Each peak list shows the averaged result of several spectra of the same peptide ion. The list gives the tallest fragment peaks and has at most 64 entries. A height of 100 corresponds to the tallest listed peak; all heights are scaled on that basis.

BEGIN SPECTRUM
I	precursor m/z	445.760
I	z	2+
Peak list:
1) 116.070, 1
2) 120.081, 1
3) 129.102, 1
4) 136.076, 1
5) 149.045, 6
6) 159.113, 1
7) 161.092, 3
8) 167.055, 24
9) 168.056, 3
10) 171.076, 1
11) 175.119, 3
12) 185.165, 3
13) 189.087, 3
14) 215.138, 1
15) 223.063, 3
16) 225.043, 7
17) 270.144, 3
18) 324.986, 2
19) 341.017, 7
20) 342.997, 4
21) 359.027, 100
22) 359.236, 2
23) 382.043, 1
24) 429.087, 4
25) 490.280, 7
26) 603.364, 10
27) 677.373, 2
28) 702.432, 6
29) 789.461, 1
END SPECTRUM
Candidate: TSVLMALR 99%
Modifications: none; Theoretical neutral mass: 889.5055 Da; Share of listed intensity explained: 19%; Bonds covered: 6 of 7
Matched peaks: 161.09 is a2; 171.08 is b2-18; 175.12 is y1; 189.09 is b2; 270.14 is b3-18; 359.24 is y3; 490.28 is y4; 603.36 is y5; 702.43 is y6; 789.46 is y7

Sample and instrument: The sample material stems from Escherichia coli. Ion dissociation was performed by HCD.